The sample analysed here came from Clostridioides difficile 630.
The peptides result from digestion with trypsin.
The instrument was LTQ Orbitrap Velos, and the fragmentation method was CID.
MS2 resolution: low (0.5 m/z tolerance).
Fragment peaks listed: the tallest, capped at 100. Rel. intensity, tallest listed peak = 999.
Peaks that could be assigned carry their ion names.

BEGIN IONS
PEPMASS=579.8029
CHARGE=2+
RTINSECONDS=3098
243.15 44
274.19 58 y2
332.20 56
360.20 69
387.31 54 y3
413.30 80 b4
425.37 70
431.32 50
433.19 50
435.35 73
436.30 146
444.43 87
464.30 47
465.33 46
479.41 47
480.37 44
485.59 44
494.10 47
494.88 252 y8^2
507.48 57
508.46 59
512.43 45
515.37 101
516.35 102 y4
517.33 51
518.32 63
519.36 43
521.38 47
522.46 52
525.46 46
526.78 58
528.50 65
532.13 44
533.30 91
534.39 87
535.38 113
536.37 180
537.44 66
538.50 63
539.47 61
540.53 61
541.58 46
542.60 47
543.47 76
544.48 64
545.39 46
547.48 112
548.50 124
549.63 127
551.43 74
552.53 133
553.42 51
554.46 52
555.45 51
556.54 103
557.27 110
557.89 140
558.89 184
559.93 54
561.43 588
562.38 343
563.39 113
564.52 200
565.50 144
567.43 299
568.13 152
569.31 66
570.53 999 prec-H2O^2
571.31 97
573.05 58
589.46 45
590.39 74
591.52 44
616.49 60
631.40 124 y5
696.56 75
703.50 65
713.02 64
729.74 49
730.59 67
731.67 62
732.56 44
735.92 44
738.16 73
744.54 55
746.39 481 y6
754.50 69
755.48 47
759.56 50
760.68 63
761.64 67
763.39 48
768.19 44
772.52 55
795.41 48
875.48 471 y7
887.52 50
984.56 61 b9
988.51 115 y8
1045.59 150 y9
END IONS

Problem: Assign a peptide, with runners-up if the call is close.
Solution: LGIEDDELVR 99%

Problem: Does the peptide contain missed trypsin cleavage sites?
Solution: Missed sites: 0.